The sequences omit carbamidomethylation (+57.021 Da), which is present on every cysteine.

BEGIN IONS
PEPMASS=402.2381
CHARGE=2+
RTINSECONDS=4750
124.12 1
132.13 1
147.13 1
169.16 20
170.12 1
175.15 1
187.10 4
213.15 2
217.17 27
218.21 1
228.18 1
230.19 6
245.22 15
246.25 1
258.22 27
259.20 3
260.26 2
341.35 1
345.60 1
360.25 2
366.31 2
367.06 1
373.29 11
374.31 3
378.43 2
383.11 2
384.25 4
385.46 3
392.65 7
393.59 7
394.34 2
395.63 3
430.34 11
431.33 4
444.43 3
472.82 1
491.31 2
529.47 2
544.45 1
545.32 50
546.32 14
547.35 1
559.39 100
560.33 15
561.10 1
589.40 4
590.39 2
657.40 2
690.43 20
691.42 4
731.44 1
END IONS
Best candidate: LMDALLK
Confidence in the match: almost certain
Calculated monoisotopic mass: 802.4623 Da
Matched intensity: 50%
Bond coverage: 5 of 6
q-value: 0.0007
Measured neutral mass: 802.462 Da
Order taken from the database: none
Peak assignments:
- a2, 217.17
- b2, 245.22
- b3, 360.25
- y3, 373.29
- y3 M+1, 374.31
- y4, 444.43
- y5, 559.39
- y5 M+1, 560.33
- b6, 657.40
- y6, 690.43
- y6 M+1, 691.42

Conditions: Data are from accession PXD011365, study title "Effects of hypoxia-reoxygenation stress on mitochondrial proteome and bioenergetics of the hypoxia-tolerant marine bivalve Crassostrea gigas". Sample: Magallana gigas. Sample details: material: gill mitochondria; extract: phosphoprotein-enriched mitochondrial proteins. Peptides were generated by digestion with trypsin. Tandem mass spectra were obtained by CID. Fragment tolerance: 0.5 m/z.